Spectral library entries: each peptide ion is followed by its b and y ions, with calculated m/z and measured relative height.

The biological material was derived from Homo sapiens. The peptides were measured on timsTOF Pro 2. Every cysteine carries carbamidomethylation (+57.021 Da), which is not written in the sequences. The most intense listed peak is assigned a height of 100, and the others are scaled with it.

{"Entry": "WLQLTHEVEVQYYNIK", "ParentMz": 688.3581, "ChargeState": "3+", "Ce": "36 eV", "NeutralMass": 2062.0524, "mz": [260.197, 374.240, 428.229, 454.735, 537.303, 568.790, 618.325, 642.361, 682.354, 700.366, 711.357, 761.880, 779.420, 818.422, 828.425, 882.452, 902.439, 908.462, 927.493, 938.994, 1007.531, 1056.536, 1136.573, 1155.604, 1235.642, 1284.647, 1421.706], "h": [48, 36, 43, 75, 88, 55, 29, 31, 6, 33, 63, 100, 67, 54, 77, 71, 21, 50, 52, 99, 32, 54, 48, 37, 14, 14, 39], "ion": ["y2", "y3", "b3", "b7^2+", "y4", "b9^2+", "b10^2+", "b5", "b11^2+", "y5", "y11^2+", "y12^2+", "b6", "y13^2+", "y6", "y14^2+", "b14^2+", "b7", "y7", "y15^2+", "b8", "y8", "b9", "y9", "b10", "y10", "y11"]}

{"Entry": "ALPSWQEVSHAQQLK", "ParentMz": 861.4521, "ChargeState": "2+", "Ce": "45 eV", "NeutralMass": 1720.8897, "mz": [516.314, 587.351, 683.351, 724.410, 811.442, 911.462, 1039.553, 1135.553, 1440.723], "h": [71, 82, 71, 13, 97, 100, 50, 60, 84], "ion": ["y4", "y5", "b6", "y6", "y7", "b8", "y9", "b10", "y12"]}

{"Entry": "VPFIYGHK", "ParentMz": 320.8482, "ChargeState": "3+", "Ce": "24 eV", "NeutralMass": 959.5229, "mz": [284.172, 341.193, 344.197, 431.235, 504.257, 617.341, 764.409], "h": [32, 40, 23, 38, 100, 43, 75], "ion": ["y2", "y3", "b3", "y7^2+", "y4", "y5", "y6"]}

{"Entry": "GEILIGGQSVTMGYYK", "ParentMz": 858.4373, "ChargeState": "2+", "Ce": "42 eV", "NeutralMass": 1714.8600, "mz": [300.155, 310.176, 413.239, 473.239, 526.324, 530.261, 583.345, 640.366, 661.301, 762.349, 768.425, 855.457, 861.417, 948.450, 954.525, 1055.573, 1076.508, 1133.530, 1186.614, 1190.551, 1243.635, 1303.635, 1416.719], "h": [12, 6, 100, 13, 11, 23, 18, 4, 20, 28, 8, 13, 16, 20, 6, 5, 7, 11, 5, 41, 3, 12, 5], "ion": ["b3", "y2", "b4", "y3", "b5", "y4", "b6", "b7", "y5", "y6", "b8", "b9", "y7", "y8", "b10", "b11", "y9", "y10", "b12", "y11", "b13", "y12", "y13"]}

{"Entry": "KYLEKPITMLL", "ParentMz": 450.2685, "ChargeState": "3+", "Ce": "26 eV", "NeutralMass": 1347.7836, "mz": [405.250, 472.778, 487.289, 534.292, 552.810, 609.352, 610.852, 662.387, 759.440, 815.506, 872.524, 973.572, 1104.612], "h": [81, 17, 73, 90, 87, 55, 100, 46, 73, 38, 45, 47, 54], "ion": ["b3", "y8^2+", "b8^2+", "b4", "b9^2+", "b10^2+", "y10^2+", "b5", "b6", "y7", "b7", "b8", "b9"]}

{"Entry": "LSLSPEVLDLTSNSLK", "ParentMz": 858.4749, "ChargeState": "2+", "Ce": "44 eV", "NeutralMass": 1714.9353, "mz": [314.207, 347.229, 401.239, 461.272, 498.292, 548.304, 627.335, 649.352, 726.403, 762.436, 839.487, 877.463, 954.514, 990.547, 1089.615, 1218.658, 1315.710, 1402.742], "h": [42, 44, 51, 62, 26, 28, 99, 100, 64, 43, 24, 88, 23, 79, 53, 20, 29, 22], "ion": ["b3", "y3", "b4", "y4", "b5", "y5", "b6", "y6", "b7", "y7", "b8", "y8", "b9", "y9", "y10", "y11", "y12", "y13"]}

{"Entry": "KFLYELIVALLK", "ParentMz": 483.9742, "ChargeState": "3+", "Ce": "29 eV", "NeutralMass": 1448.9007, "mz": [260.197, 373.281, 389.255, 444.318, 543.386, 552.318, 656.471, 681.361, 769.555, 794.445, 907.529], "h": [45, 49, 4, 62, 83, 50, 46, 90, 32, 100, 39], "ion": ["y2", "y3", "b3", "y4", "y5", "b4", "y6", "b5", "y7", "b6", "b7"]}

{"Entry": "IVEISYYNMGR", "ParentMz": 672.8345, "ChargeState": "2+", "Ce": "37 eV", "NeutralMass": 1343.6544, "mz": [213.160, 342.202, 455.286, 477.224, 542.318, 640.287, 705.382, 803.350, 890.383, 1003.467, 1132.509, 1231.578], "h": [28, 17, 20, 54, 30, 94, 14, 47, 100, 60, 32, 28], "ion": ["b2", "b3", "b4", "y4", "b5", "y5", "b6", "y6", "y7", "y8", "y9", "y10"]}